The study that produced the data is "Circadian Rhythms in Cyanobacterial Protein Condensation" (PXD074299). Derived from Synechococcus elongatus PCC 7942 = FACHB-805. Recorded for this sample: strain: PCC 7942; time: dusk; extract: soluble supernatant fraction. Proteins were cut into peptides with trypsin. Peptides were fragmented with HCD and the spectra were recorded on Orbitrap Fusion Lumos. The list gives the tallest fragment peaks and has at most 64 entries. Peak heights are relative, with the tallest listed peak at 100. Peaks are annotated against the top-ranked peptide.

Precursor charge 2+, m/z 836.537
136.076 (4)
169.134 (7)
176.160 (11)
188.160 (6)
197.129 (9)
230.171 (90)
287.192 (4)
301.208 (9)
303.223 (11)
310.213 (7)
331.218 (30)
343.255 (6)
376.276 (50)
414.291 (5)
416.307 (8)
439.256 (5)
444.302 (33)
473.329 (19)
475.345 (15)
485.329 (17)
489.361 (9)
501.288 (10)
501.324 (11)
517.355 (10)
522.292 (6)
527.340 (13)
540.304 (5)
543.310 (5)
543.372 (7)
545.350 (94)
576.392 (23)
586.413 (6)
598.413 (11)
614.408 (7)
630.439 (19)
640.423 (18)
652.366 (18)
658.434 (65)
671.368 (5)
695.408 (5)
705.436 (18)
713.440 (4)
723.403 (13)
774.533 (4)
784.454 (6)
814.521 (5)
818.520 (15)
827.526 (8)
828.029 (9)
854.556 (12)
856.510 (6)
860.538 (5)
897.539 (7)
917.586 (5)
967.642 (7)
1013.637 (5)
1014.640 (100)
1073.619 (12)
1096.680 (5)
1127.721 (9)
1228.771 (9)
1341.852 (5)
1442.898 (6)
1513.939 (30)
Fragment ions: 1014.640 = y7; 545.350 = b3; 230.171 = intact tag; 658.434 = b4; 376.276 = y1; 444.302 = b2; 331.218 = b1; 576.392 = y3; 630.439 = a4; 705.436 = y4; 640.423 = b4-H2O; 475.345 = y2; 818.520 = y5; 527.340 = b3-H2O; 854.556 = b6; 303.223 = a1; 517.355 = a3; 828.029 = precursor-NH3(2+); 1228.771 = y9; 197.129 = int(PV); 1127.721 = y8; 416.307 = a2; 827.526 = precursor-H2O(2+); 310.213 = int(IPV); 967.642 = b7; 169.134 = int(PV-CO); 540.304 = int(PVIET); 1096.680 = b8; 439.256 = int(PVIE); 1341.852 = y10; 917.586 = y6
Possible peptides:
#1 (tmt)-TLTIPVIETVK(tmt) (near certain)
Modifications: a TMT 6/10/11-plex tag on the N-terminus and a TMT 6/10/11-plex tag on K11 | Formula: C72[13C]8H140N14[15N]2O21 | Theoretical neutral mass: 1671.0588 Da | Matched intensity: 72% | Backbone bonds with an ion: 10 of 10 | Taxon: Synechococcus elongatus | Residues whose order the peaks leave open: none
Probably mixed in: (tmt)-ANQQIITAILK(tmt) (2+, m/z 836.03): 489.361 = y2; 543.310 = b3; 671.368 = b4; 774.533 = y5; 784.454 = b5; 897.539 = b6